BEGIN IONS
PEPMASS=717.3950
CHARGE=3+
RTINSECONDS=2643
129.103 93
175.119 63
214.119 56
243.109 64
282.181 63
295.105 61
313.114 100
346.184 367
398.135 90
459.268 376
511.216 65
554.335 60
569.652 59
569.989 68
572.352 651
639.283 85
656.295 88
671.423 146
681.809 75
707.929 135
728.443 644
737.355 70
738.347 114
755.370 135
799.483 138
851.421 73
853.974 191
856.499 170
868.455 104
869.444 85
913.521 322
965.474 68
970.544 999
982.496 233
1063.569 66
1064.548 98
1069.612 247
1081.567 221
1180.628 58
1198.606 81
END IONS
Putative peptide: GGNGELGAVIGGVVGGGAGVLIGNR
Assignment confidence: 0.99
PTMs: none | Chemical formula: C91H156N30O30 | Monoisotopic mass: 2149.1604 Da | Share of listed intensity explained: 81% | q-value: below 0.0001 | Protein's organism: Cellulophaga lytica | Order taken from the database: G1-A8, G23-N24
Matched peaks:
mz,ion
175.119,y1 +R
346.184,y3 +GN
459.268,y4 +I
572.352,y5 +L
671.423,y6 +V
728.443,y7 +G
799.483,y8 +A
856.499,y9 +G
913.521,y10 +G
970.544,y11 +G
1069.612,y12 +V
656.295,b8
755.370,b9 +V
868.455,b10 +I
982.496,b12 +GG
1081.567,b13 +V
1180.628,b14 +V
398.135,b5-NH3
511.216,b6-NH3
737.355,b9-H2O
738.347,b9-NH3
851.421,b10-NH3
965.474,b12-NH3
214.119,int. GGV
243.109,int. GGGA

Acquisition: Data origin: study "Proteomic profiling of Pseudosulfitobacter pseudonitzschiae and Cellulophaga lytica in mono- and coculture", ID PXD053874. The study's record names Cellulophaga lytica and Pseudosulfitobacter pseudonitzschiae. Recorded for this sample: material: cells from agar colonies; medium: RMAR agar (1.2% agar). Peptides were generated by digestion with trypsin. Fragmentation was carried out by HCD, with Orbitrap Exploris 480 as the instrument.